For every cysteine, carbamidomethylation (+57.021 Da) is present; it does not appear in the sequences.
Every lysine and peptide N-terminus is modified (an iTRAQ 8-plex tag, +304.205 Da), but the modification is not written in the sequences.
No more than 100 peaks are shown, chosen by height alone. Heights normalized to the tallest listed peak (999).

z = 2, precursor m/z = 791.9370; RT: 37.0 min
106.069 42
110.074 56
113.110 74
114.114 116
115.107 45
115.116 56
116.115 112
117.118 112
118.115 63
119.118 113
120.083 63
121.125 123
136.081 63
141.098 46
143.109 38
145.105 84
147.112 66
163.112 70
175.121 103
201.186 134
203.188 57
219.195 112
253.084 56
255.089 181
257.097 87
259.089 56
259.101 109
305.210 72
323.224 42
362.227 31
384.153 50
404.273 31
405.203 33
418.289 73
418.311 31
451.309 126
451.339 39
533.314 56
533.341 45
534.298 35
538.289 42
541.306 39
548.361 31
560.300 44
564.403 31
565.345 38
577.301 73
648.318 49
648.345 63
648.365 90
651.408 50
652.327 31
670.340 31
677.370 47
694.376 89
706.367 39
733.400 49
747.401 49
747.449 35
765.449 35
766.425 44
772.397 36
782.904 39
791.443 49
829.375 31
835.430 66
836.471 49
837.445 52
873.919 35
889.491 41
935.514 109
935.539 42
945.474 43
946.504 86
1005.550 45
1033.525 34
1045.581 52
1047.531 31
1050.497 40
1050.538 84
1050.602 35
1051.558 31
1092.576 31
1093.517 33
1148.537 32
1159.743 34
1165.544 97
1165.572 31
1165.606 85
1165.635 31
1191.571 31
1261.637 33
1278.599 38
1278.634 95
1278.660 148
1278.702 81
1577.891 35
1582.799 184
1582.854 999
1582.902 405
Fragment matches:
ion	m/z
reporter ion	113.110
reporter ion	114.114
reporter ion	115.107
reporter ion	115.116
reporter ion	116.115
reporter ion	117.118
reporter ion	118.115
reporter ion	119.118
y1	175.121
whole tag	305.210
b1	418.289
b2	533.314
y4	538.289
b3	648.345
y6-17	677.370
y6	694.376
y7-18	747.401
y8	836.471
b6	889.491
y9	935.539
b7	946.504
y10-17	1033.525
b8	1045.581
y10	1050.538
y11-17	1148.537
y11	1165.572
precursor	1582.854
First choice: LDDVAAGVYSLR [fairly high, 90%]
Modified residues: only the fixed ones
Mass error: -4.7 ppm

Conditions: Sample species: Arachis hypogaea. The sample: run type: fraction series; material: shell; extract: high-pH reversed-phase peptide fraction; itraq channels: mixed treatment conditions. Protein cleavage by trypsin. Measurements were performed with TripleTOF 5600 as the instrument.